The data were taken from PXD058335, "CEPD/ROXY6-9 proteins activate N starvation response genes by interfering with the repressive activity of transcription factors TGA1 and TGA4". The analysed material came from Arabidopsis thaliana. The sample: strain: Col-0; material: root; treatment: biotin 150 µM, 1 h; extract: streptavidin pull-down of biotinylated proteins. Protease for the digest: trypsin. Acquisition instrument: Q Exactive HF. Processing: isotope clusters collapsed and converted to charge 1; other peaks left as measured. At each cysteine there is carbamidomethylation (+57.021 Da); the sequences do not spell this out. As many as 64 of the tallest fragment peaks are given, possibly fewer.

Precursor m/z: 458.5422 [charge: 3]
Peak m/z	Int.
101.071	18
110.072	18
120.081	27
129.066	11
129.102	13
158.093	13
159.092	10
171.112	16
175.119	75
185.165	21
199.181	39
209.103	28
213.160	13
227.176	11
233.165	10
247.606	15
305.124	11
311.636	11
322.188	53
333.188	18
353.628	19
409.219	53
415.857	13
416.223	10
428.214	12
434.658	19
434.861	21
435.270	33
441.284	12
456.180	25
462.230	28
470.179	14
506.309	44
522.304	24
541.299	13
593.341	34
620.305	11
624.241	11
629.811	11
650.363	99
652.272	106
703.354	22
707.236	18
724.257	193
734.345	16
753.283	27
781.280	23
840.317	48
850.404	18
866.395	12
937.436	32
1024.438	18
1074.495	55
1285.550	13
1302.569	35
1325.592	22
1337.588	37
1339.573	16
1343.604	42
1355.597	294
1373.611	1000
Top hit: AGQQVSDGSALFR, carrying a calcium ion in place of two protons (+37.947 Da) at an undetermined site (confidence 0.90)
Peak identities: 175.12 y1; 322.19 y2; 435.27 y3; 506.31 y4; 593.34 y5; 650.36 y6; 415.86 y11+++; 1302.57 y12; 434.86 y12+++; 129.07 b2; 724.26 b7; 781.28 b8; 158.09 y1-NH3; 1285.55 y12-NH3; 707.24 b7-NH3; 101.07 a2; 753.28 a8; 1373.61 prec; 120.08 F immonium